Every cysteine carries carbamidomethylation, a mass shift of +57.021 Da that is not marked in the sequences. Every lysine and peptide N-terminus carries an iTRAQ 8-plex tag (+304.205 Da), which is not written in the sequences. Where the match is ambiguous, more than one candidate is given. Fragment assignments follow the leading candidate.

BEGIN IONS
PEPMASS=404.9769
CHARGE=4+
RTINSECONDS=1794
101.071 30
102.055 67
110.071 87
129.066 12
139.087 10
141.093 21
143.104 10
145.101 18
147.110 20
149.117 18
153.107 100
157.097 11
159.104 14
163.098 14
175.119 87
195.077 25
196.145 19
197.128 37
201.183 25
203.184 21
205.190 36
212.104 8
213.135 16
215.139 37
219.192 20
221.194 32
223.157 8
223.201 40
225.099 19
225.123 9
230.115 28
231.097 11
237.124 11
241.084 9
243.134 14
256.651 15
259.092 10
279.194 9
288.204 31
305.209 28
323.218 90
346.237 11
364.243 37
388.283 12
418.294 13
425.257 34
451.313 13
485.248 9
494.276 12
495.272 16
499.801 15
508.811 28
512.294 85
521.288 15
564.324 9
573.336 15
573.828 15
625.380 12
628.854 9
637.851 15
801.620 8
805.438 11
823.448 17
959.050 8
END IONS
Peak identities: 175.119 y1 +R, 288.204 y2 +L, 213.135 y3(2+) +H, 512.294 y4 +S, 256.651 y4(2+), 625.380 y5 +I, 495.272 y4-NH3, 823.448 y7-H2O, 101.071 imm(Q), 102.055 imm(E), 110.071 imm(H)
Match: TQLEESISHLR
Conf.: 98%
Mass error: -3.2 ppm
Matched intensity: 30%
Bonds covered: 5 of 10
Observed mass: 1615.878 Da

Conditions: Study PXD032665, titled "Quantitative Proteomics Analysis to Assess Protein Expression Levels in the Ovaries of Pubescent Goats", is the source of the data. Derived from Capra hircus. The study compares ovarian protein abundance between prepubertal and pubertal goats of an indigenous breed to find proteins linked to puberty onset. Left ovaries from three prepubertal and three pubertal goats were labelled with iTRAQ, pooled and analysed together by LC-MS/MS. Experimental condition: strain: Anhui white goat; material: ovary; itraq mix: prepubertal and pubertal ovaries. Enzymatic digestion was performed using trypsin. MS/MS acquired on Q Exactive HF.